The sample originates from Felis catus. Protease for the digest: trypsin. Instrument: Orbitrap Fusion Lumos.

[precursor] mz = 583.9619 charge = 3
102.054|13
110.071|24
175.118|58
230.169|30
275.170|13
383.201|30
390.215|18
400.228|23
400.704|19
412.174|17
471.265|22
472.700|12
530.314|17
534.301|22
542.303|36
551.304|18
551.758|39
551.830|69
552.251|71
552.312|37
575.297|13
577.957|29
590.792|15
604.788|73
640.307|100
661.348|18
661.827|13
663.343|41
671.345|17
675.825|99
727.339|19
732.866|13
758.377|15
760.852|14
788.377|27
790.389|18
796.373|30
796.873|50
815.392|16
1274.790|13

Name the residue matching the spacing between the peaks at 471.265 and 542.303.
Spacing 71.038 -> alanine (A), residue mass 71.037.

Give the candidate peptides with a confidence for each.
[TMT6plex]-YREEQGSEAAPQR - 0.99

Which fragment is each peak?
imm E 102.054
y_1 175.118
intact tag 230.169
b_2^2 275.170
y_3-17 383.201
y_3 400.228
y_4 471.265
y_5 542.303
parent-18^3 577.957
b_8^2 604.788
b_9^2 640.307
b_3-17 661.348
y_6 671.345
b_10^2 675.825
y_7 758.377
b_12^2 788.377
b_4-17 790.389
y_8 815.392

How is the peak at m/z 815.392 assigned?
The identity of the m/z 815.392 peak is y_8: the last 8 residues (GSEAAPQR), charge 1+.

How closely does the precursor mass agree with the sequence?
Error -0.3 ppm vs. calculated m/z 583.9621.